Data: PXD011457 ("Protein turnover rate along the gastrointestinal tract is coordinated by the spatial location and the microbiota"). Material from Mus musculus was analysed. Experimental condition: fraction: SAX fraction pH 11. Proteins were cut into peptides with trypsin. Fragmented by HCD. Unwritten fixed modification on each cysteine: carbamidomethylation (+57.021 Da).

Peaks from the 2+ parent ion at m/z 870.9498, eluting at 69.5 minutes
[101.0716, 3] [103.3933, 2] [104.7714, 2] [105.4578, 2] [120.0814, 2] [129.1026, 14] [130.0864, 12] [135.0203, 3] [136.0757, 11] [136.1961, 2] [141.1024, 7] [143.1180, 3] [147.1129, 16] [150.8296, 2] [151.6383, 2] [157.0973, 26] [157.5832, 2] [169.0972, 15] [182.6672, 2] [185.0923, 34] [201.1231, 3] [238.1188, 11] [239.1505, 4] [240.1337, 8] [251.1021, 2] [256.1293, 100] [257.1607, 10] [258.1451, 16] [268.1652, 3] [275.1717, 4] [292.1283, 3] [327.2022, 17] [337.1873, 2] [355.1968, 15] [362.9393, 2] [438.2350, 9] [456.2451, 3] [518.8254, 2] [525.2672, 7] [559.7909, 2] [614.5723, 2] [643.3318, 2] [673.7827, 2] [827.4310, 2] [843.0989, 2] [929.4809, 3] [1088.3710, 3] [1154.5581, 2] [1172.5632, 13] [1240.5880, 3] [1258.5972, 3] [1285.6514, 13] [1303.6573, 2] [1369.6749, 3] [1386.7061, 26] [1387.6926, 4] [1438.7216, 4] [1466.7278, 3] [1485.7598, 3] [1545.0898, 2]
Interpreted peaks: 147.1129 [y1 +K]; 275.1717 [y2 +Q]; 438.2350 [y3 +Y]; 525.2672 [y4 +S]; 929.4809 [y7 +RFT]; 1172.5632 [y9 +NE]; 1285.6514 [y10 +L]; 643.3318 [y10^2]; 1386.7061 [y11 +T]; 1485.7598 [y12 +V]; 827.4310 [y14^2 +PA]; 185.0923 [b2 +SP]; 256.1293 [b3 +A]; 355.1968 [b4 +V]; 456.2451 [b5 +T]; 1303.6573 [b12]; 1466.7278 [b13 +Y]; 129.1026 [y1-18]; 130.0864 [y1-17]; 257.1607 [y2-18]; 258.1451 [y2-17]; 1154.5581 [y9-18]; 1369.6749 [y11-17]; 238.1188 [b3-18]; 337.1873 [b4-18]; 157.0973 [a2]; 327.2022 [a4]; 141.1024 [PA-28 internal]; 169.0972 [PA internal]; 201.1231 [VT internal]; 251.1021 [SY internal]; 268.1652 [PAV internal]; 292.1283 [YQ internal]; 101.0716 [immonium Q]; 120.0814 [immonium F]; 136.0757 [immonium Y]
Assignment: SPAVTLNERFTSYQK - firm
Elemental formula: C77H121N21O25
Precursor error: +0.5 ppm
Matched intensity: 86%
Cleavages seen: 11 of 14
Protein: Bcl-2-associated transcription factor 1 (Bclaf1, Q8K019)
Residues: 621-635